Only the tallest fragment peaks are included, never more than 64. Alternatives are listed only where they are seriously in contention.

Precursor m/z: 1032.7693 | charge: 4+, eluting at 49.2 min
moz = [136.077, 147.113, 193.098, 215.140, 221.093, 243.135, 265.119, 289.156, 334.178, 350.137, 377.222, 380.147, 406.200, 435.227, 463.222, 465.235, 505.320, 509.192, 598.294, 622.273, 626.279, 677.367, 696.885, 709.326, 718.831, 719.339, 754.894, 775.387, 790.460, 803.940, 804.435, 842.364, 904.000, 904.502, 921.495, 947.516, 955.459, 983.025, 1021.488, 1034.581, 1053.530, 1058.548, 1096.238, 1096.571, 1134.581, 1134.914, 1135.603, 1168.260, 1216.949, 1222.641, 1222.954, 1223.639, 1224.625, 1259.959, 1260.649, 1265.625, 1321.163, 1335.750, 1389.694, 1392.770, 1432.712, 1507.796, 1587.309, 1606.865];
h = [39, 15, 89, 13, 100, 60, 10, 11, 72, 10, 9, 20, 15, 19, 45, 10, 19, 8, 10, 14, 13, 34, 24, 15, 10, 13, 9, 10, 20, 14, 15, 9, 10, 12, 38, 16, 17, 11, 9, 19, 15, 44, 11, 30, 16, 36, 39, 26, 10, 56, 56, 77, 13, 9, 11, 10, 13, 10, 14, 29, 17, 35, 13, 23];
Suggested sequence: GYLEYTDLPLVSHDFNGNQASSIVDGLSTIMLGDKMVK 99%
Modified residues: none
Formula: C182H287N45O60S2
Precursor mass error: +6.0 ppm
Share of listed intensity explained: 82%
Protein: Glyceraldehyde-3-phosphate dehydrogenase (DEACI_2591, A0A8S0X5T8)
Location: 272-309
Protein's organism: Acididesulfobacillus acetoxydans
Residues the ladder does not order: G1-Y2, P9-V11, S12-Q19, S22-I23, S28-T29, G33-D34, M36-V37
Marked peaks: y1 at 147.113, y3 at 377.222, y4 at 505.320, y6 at 677.367, y7 at 790.460, y8 at 921.495, y9 at 1034.581, y11 at 1222.641, y12 at 1335.750, y13 at 1392.770, y13^2+ at 696.885, y14 at 1507.796, y15 at 1606.865, y15^2+ at 803.940, y17^2+ at 904.000, y18^2+ at 947.516, y19^2+ at 983.025, y27^2+ at 1432.712, y30^2+ at 1587.309, y30^3+ at 1058.548, y31^3+ at 1096.238, y32^3+ at 1134.581, y33^3+ at 1168.260, y35^3+ at 1265.625, b2 at 221.093, b3 at 334.178, b4 at 463.222, b5 at 626.279, b7 at 842.364, b8 at 955.459, b6-18 at 709.326, a2 at 193.098, a4 at 435.227, a5 at 598.294, int TI at 215.140, int LE at 243.135, int YT at 265.119, int YTD at 380.147, int YLE at 406.200, int EYTD at 509.192, immonium Y at 136.077, y15^2+ M+1 at 804.435, y17^2+ M+1 at 904.502, y31^3+ M+1 at 1096.571, y32^3+ M+1 at 1134.914, y11 M+1 at 1223.639

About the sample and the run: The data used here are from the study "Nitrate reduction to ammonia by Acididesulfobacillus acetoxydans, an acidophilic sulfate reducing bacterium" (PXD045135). Source organism: Acididesulfobacillus acetoxydans. Sample details: strain: DSM 29876; material: cells; medium: anoxic basal medium with glycerol and yeast extract; time: mid-exponential phase; treatment: nitrate as electron acceptor (20 mM nitrate). The digest was prepared with trypsin. Spectra were recorded on Orbitrap Exploris 480 using HCD fragmentation.